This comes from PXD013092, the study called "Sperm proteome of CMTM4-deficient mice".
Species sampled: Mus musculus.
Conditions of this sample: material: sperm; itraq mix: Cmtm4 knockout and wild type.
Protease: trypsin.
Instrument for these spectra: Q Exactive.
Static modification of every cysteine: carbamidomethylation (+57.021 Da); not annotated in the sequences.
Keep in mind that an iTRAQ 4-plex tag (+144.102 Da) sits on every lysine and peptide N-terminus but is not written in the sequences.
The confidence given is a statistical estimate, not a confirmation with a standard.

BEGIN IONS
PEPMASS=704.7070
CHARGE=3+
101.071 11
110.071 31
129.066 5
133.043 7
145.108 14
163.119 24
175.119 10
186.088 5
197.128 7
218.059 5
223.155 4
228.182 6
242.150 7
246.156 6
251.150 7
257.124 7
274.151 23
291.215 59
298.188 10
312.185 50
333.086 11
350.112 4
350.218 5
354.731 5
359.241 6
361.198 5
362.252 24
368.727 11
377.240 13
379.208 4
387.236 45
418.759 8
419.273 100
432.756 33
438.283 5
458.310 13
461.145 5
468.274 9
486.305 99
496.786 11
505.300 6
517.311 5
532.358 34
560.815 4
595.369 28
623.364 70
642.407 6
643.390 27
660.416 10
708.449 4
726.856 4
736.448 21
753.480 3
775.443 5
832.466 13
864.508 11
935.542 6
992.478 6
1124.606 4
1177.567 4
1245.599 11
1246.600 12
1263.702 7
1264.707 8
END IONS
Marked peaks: {"immonium Q": 101.071, "immonium H": 110.071, "internal-AG": 129.066, "immonium C(cam)": 133.043, "intact tag": 145.108, "internal-GQ": 186.088, "internal-CG": 218.059, "internal-HI-CO": 223.155, "internal-IQ": 242.150, "a1": 246.156, "internal-HI": 251.150, "internal-QAG": 257.124, "b1": 274.151, "y1": 291.215, "b4 2+": 312.185, "internal-CGN[+0.9840]": 333.086, "internal-IVH": 350.218, "a2": 359.241, "y2": 362.252, "b5 2+": 368.727, "internal-HIQ": 379.208, "b2": 387.236, "y3": 419.273, "b6 2+": 432.756, "a3": 458.310, "internal-QCGN[+0.9840]": 461.145, "b7 2+": 468.274, "b3": 486.305, "b8 2+": 496.786, "y4": 532.358, "b9 2+": 560.815, "a4": 595.369, "b4": 623.364, "y5-NH3": 643.390, "y5": 660.416, "a5": 708.449, "b12 2+": 726.856, "b5": 736.448, "y6": 775.443, "y7": 832.466, "b6": 864.508, "b7": 935.542, "y10": 1177.567}
Interpretation: EIVHIQAGQCGN[+0.9840]QIGAK (confidence 0.50); alternatively EIVHLQAGQCGN[+0.9840]QIGAK (confidence 0.50)
The I/L forms fit the peaks equally well.
Observed mass: 2111.099 Da